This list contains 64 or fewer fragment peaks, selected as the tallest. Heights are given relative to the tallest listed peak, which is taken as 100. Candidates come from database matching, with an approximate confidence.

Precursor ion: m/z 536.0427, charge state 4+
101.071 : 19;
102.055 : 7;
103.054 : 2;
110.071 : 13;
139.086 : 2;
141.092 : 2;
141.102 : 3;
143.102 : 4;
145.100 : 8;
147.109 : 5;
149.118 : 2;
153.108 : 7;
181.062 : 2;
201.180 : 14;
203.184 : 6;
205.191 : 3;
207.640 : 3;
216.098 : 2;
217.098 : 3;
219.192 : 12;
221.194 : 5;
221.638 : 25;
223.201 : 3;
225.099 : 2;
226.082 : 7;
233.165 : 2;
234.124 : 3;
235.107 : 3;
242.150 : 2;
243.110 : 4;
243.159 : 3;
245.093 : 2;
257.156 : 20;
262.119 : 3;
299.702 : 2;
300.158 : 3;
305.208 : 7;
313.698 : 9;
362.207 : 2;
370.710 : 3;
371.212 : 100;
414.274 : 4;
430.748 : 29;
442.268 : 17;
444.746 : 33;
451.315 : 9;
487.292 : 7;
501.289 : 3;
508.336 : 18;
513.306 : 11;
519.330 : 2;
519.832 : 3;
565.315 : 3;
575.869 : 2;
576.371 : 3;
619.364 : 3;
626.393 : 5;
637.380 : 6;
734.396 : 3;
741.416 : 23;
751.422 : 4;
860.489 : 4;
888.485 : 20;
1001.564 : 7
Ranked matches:
1. (+304.21)-HALDFIQNFNEGK(+304.21), near certain, 99%
Monoisotopic mass: 2140.1527 Da | Error: -5.1 ppm | Explained intensity: 70% | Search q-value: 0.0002 | Protein match: Aspartoacylase (ASPA, A0A452G2W5) | Species: Capra hircus
Annotation: imm. Q (101.071); imm. E (102.055); imm. H (110.071); b1++ (221.638); internal NF-CO (234.124); internal IQ (242.150); internal QN (243.110); b2++ (257.156); internal NF (262.119); cleaved tag (305.208); b3++ (313.698); b4-H2O++ (362.207); b4++ (371.212); a1+ (414.274); b1+ (442.268); b5++ (444.746); y1+ (451.315); b6++ (501.289); y2+ (508.336); b2+ (513.306); b7++ (565.315); y3-H2O+ (619.364); b3+ (626.393); y3+ (637.380); y4-NH3+ (734.396); b4+ (741.416); y4+ (751.422); a5+ (860.489); b5+ (888.485); b6+ (1001.564)

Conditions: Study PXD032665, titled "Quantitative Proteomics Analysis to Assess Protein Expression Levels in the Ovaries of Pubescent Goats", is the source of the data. Source species: Capra hircus. Sample details: strain: Anhui white goat; material: ovary; itraq mix: prepubertal and pubertal ovaries. The proteins had been digested by trypsin. Mass spectrometer: Q Exactive HF.